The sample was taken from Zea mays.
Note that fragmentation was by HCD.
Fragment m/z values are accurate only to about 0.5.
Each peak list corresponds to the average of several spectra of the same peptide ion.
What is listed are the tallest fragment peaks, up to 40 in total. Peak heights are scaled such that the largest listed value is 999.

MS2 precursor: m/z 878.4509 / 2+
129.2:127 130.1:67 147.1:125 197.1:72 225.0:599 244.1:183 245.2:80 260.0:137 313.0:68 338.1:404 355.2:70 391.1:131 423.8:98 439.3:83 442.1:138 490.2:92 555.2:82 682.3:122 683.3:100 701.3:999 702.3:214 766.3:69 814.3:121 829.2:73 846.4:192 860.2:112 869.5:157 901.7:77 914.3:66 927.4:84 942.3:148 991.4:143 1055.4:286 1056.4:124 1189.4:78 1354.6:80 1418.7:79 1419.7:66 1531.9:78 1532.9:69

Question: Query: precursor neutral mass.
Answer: The value is 1754.887 Da, the product of (m/z − 1.00728) and 2.

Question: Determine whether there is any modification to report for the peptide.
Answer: Yes. On the peptide: oxidation on M7.

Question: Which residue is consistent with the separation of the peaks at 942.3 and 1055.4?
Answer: The gap comes to 113.1. The residue that fits is leucine or isoleucine (L/I), residue mass 113.1.

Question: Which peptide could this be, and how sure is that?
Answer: SHLTQDM[+15.9949]LIPNTELK, 99%

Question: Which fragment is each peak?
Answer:
y1-H2O 129.2
y1 147.1
a2 197.1
b2 225.0
y2 260.0
b3 338.1
b4 439.3
y4 490.2
b6 682.3
y6 701.3
y6 13C 702.3
y13++ 766.3
y7 814.3
b7 829.2
parent-H2O++ 869.5
a8 914.3
y8 927.4
b8 942.3
b9 1055.4
b9 13C 1056.4
y10 1189.4
y12 1418.7
y12 13C 1419.7
y13 1531.9
y13 13C 1532.9

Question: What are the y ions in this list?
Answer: y1, y2, y4, y6, y7, y8, y10, y12 and y13.